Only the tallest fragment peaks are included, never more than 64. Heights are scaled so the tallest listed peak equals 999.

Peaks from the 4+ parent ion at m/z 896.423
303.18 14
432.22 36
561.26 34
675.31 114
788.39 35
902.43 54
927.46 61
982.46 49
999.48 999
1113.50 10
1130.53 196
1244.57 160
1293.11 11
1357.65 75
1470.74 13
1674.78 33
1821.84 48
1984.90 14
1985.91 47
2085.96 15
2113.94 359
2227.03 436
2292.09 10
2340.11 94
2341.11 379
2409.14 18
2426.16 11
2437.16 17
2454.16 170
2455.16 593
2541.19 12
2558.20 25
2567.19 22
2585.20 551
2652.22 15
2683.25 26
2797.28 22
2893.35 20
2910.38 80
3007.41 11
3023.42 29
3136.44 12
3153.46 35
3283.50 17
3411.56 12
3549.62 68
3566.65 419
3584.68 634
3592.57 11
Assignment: ADAQQNKFNKDQQSAFYEILN[Ammonia-loss]M[Oxidation]PNLNEEQR [40%]
Fragment annotation: 303.18 y2 | 432.22 y3 | 561.26 y4 | 675.31 y5 | 788.39 y6 | 902.43 y7 | 982.46 y8-NH3 | 999.48 y8 | 1674.78 b15 | 1821.84 b16 | 1984.90 b17 | 2085.96 a18 | 2113.94 b18 | 2227.03 b19 | 2340.11 b20 | 2409.14 a21 | 2437.16 b21

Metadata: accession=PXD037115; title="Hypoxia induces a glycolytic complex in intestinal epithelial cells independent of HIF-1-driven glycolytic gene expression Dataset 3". The origin of the sample is Homo sapiens. The sample: strain: Caco-2; material: cells. The protease here was trypsin. Data were collected on Q Exactive. Multiply charged fragments may be listed at their singly charged m/z, since the data were charge-deconvoluted.